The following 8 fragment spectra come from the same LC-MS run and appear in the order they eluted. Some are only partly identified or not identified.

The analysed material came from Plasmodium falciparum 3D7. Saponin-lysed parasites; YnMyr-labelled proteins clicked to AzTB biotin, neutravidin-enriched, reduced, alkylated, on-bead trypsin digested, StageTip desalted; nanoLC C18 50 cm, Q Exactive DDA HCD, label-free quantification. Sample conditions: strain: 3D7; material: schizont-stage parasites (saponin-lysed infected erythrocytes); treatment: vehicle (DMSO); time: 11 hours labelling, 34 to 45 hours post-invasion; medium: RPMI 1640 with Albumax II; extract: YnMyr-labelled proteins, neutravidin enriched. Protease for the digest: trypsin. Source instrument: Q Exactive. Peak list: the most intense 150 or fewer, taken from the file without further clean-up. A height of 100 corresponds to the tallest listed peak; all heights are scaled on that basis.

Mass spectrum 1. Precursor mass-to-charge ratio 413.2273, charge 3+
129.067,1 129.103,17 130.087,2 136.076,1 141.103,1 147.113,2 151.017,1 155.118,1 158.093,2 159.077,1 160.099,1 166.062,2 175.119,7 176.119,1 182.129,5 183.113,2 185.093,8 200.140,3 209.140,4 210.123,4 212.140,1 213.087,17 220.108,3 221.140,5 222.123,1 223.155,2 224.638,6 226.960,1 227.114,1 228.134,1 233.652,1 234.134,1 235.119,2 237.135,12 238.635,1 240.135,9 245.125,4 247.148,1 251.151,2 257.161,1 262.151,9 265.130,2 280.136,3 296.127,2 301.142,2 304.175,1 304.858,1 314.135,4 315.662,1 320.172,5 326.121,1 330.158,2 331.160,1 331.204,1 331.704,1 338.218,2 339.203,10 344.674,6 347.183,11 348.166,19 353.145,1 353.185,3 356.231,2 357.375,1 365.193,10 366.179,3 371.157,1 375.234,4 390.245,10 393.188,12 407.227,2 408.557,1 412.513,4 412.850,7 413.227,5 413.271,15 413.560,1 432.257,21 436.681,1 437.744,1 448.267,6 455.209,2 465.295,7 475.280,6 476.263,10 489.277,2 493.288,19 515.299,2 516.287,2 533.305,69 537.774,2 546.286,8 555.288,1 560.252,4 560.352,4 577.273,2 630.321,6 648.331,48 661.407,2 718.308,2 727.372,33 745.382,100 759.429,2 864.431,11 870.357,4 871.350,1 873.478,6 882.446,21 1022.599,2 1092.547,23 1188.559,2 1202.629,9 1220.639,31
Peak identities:
175.119 → y1 +R
262.151 → y2 +S
375.234 → y3 +I
432.257 → y4 +G
533.305 → y5 +T
648.331 → y6 +D
745.382 → y7 +P
882.446 → y8 +H
555.288 → y10²⁺ +QV
257.161 → b2 +KQ
356.231 → b3 +V
493.288 → b4 +H
247.148 → b4²⁺
353.185 → b6²⁺ +PD
158.093 → y1-NH3
245.125 → y2-NH3
515.299 → y5-H2O
630.321 → y6-H2O
315.662 → y6-H2O²⁺
727.372 → y7-H2O
864.431 → y8-H2O
1092.547 → y10-NH3
546.286 → y10-H2O²⁺
240.135 → b2-NH3
338.218 → b3-H2O
339.203 → b3-NH3
475.280 → b4-H2O
476.263 → b4-NH3
238.635 → b4-NH3²⁺
344.674 → b6-NH3²⁺
465.295 → a4
407.227 → p-H2O³⁺
413.227 → p³⁺
159.077 → internal TG
185.093 → internal PD-CO
200.140 → internal QV-CO
209.140 → internal VH-CO
213.087 → internal PD
228.134 → internal QV
235.119 → internal HP
237.135 → internal VH
296.127 → internal PDT-H2O
314.135 → internal PDT
365.193 → internal QVH
371.157 → internal PDTG
413.560 → p³⁺ isotope
First choice: KQVHPDTGISR (confidence 99%)

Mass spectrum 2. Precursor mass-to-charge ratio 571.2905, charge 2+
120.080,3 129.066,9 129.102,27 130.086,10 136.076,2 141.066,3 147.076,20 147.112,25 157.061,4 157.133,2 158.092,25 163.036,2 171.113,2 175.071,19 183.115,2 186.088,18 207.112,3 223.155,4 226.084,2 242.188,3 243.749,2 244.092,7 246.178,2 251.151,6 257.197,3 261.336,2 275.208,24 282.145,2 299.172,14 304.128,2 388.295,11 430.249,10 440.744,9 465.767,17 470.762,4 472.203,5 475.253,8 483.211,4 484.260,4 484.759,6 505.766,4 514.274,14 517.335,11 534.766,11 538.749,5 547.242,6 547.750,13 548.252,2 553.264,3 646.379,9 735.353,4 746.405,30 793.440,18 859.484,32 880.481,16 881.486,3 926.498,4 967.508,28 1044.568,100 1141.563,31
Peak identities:
147.112 → y1 +K
275.208 → y2 +K
388.295 → y3 +I
517.335 → y4 +E
646.379 → y5 +E
793.440 → y6 +F
880.481 → y7 +S
440.744 → y7²⁺
967.508 → y8 +S
484.260 → y8²⁺
175.071 → b2 +SS
129.102 → y1-H2O
130.086 → y1-NH3
257.197 → y2-H2O
475.253 → y8-H2O²⁺
157.061 → b2-H2O
244.092 → b3-H2O
147.076 → a2
120.080 → imm(F)
881.486 → y7 isotope
First choice: SSSSFEEIKK (confidence 99%)

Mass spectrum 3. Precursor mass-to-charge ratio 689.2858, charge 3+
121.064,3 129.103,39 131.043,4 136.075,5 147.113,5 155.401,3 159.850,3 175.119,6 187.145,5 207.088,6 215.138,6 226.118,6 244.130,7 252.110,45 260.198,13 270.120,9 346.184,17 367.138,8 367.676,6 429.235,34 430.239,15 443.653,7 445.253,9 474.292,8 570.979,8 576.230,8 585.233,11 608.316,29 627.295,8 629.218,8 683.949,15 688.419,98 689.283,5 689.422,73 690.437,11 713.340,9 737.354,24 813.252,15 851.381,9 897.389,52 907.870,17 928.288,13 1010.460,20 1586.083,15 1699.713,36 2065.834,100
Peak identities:
175.119 → y1 +R
346.184 → y3 +GN
445.253 → y4 +V
608.316 → y5 +Y
737.354 → y6 +E
897.389 → y7 +C[Carbamidomethyl]
1010.460 → y8 +L
627.295 → y10²⁺ +DK
1699.713 → y15
907.870 → y16²⁺ +N[Deamidated]
252.110 → b2 +HN
367.138 → b3 +N[Deamidated]
813.252 → b8
928.288 → b9 +D
585.233 → b11²⁺ +KL
576.230 → b11-H2O²⁺
689.283 → p³⁺
2065.834 → p
244.130 → internal DK
136.075 → imm(Y)
First choice: HNN[Deamidated]GGC[Carbamidomethyl]GDDKLC[Carbamidomethyl]EYVGNR (confidence 98%)

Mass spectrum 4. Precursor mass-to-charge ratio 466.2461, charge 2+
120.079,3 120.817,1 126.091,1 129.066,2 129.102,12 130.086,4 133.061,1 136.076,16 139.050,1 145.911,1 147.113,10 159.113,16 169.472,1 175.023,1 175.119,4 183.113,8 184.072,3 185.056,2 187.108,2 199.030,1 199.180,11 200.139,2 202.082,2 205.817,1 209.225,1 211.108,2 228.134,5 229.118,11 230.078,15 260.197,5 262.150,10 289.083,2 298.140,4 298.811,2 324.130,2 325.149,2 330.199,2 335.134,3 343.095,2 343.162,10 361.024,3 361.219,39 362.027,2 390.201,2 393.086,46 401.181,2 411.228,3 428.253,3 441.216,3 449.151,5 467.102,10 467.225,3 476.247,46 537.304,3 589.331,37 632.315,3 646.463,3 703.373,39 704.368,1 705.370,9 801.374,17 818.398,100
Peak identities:
175.119 → y1 +R
262.150 → y2 +S
361.219 → y3 +V
476.247 → y4 +D
589.331 → y5 +L
703.373 → y6 +N
818.398 → y7 +N[Deamidated]
229.118 → b2 +LN[Deamidated]
343.162 → b3 +N
801.374 → y7-NH3
211.108 → b2-H2O
325.149 → b3-H2O
159.113 → internal VS-CO
187.108 → internal VS
200.139 → internal NL-CO
202.082 → internal N[Deamidated]N-CO
228.134 → internal NL
230.078 → internal N[Deamidated]N
First choice: LN[Deamidated]NLDVSR (confidence 98%)

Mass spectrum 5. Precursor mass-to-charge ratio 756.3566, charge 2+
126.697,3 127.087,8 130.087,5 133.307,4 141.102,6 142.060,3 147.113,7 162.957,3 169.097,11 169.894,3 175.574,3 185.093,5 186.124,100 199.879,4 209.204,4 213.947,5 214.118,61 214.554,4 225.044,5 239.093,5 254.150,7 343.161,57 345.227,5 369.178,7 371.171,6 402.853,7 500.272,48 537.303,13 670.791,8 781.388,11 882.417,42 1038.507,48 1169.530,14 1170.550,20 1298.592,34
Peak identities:
147.113 → y1 +K
537.303 → y4 +NYI
882.417 → y7 +TEN[Deamidated]
1038.507 → y9 +GV
1298.592 → y11 +EM
214.118 → b2 +NV
343.161 → b3 +E
130.087 → y1-NH3
186.124 → a2
First choice: NVEMGVTEN[Deamidated]NYIK (confidence 95%)

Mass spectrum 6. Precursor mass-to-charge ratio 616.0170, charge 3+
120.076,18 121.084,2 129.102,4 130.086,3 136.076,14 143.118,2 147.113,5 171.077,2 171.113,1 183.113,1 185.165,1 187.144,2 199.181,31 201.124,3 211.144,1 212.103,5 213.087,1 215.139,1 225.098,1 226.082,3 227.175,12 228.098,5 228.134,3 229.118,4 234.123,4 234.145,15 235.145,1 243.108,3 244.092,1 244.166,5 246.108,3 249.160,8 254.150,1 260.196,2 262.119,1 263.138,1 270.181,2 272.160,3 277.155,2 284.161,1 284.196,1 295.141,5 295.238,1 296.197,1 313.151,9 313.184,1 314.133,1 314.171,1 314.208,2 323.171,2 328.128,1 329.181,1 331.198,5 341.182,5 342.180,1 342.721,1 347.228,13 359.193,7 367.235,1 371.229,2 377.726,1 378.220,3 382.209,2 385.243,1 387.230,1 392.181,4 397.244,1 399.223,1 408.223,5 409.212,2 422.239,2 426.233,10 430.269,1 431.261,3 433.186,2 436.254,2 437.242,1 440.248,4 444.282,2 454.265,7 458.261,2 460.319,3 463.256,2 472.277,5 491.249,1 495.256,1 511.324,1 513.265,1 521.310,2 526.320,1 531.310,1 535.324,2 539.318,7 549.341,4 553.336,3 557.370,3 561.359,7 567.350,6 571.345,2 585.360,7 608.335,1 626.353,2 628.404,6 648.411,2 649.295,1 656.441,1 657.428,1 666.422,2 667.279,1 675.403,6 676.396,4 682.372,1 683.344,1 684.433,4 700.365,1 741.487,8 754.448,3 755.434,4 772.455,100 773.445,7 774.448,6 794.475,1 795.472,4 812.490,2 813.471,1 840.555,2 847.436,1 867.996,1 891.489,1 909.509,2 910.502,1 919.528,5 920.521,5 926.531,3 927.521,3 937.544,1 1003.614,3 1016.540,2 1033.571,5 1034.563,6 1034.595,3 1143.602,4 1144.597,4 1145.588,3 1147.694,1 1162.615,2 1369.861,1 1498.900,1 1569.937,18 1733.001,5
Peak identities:
147.113 → y1 +K
234.145 → y2 +S
347.228 → y3 +I
460.319 → y4 +I
561.359 → y5 +T
675.403 → y6 +N
772.455 → y7 +P
919.528 → y8 +F
1034.563 → y9 +N[Deamidated]
1162.615 → y10 +Q
227.175 → b2 +LL
314.208 → b3 +S
472.277 → b5 +TG
585.360 → b6 +L
684.433 → b7 +V
812.490 → b8 +Q
927.521 → b9 +N[Deamidated]
129.102 → y1-H2O
130.086 → y1-NH3
754.448 → y7-H2O
755.434 → y7-NH3
377.726 → y7-H2O²⁺
378.220 → y7-NH3²⁺
1016.540 → y9-H2O
296.197 → b3-H2O
397.244 → b4-H2O
454.265 → b5-H2O
567.350 → b6-H2O
666.422 → b7-H2O
794.475 → b8-H2O
795.472 → b8-NH3
909.509 → b9-H2O
910.502 → b9-NH3
199.181 → a2
444.282 → a5
557.370 → a6
143.118 → internal GL-CO
171.113 → internal GL
183.113 → internal LS-H2O
187.144 → internal TI-CO
201.124 → internal LS
212.103 → internal PN
215.139 → internal TI
228.098 → internal STG-H2O
228.134 → internal VQ
244.092 → internal QN[Deamidated]
246.108 → internal STG
254.150 → internal TGL-H2O
270.181 → internal GLV
272.160 → internal TGL
295.141 → internal PNT-H2O
313.151 → internal PNT
329.181 → internal NTI
359.193 → internal LSTG
371.229 → internal TGLV
426.233 → internal PNTI
539.318 → internal PNTII
626.353 → internal PNTIIS
235.145 → y2 isotope
First choice: LLSTGLVQN[Deamidated]FPNTIISK (confidence 70%) / LLSTGLVQNFPNTIISK as its M+1 isotope (confidence 15%) / LLSTGLVQ[Deamidated]NFPNTIISK (confidence 10%)

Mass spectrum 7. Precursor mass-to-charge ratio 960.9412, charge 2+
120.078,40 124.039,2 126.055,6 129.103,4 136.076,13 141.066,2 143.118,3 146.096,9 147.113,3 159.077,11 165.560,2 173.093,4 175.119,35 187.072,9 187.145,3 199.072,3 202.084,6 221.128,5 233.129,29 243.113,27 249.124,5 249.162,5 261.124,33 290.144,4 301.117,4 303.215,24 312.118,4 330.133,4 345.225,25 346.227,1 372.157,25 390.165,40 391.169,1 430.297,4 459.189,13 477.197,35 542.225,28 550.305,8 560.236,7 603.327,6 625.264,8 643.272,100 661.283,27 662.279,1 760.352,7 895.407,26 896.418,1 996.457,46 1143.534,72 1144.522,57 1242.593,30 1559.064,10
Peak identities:
175.119 → y1 +R
290.144 → y2 +D
550.305 → y4 +FI
895.407 → y7 +GQC[Carbamidomethyl]
996.457 → y8 +T
1143.534 → y9 +F
1242.593 → y10 +V
261.124 → b2 +[Delta:H(2)C(2)]-FS
390.165 → b3 +E
477.197 → b4 +S
243.113 → b2-H2O
372.157 → b3-H2O
459.189 → b4-H2O
560.236 → b5-H2O
661.283 → b6-H2O
760.352 → b7-H2O
146.096 → a1
233.129 → a2
141.066 → internal TG-H2O
159.077 → internal TG
221.128 → internal FT-CO
249.124 → internal FT
120.078 → imm(F)
391.169 → b3 isotope
896.418 → y7 isotope
First choice: [Delta:H(2)C(2)]-FSESTTVFTGQC[Carbamidomethyl]FIDR (confidence 90%)

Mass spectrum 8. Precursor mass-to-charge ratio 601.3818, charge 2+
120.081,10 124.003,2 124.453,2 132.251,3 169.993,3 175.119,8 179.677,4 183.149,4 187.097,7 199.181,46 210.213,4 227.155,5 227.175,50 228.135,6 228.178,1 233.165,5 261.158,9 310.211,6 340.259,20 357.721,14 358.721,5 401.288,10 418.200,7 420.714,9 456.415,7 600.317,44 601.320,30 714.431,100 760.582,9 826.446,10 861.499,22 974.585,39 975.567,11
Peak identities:
175.119 → y1 +R
714.431 → y6
357.721 → y6²⁺
861.499 → y7 +F
974.585 → y8 +L
227.175 → b2 +LL
340.259 → b3 +L
199.181 → a2
233.165 → internal LF-CO
261.158 → internal LF
310.211 → internal PIV
120.081 → imm(F)
228.178 → b2 isotope
First choice: LLLFPIVVMR as its M+1 isotope (confidence 80%)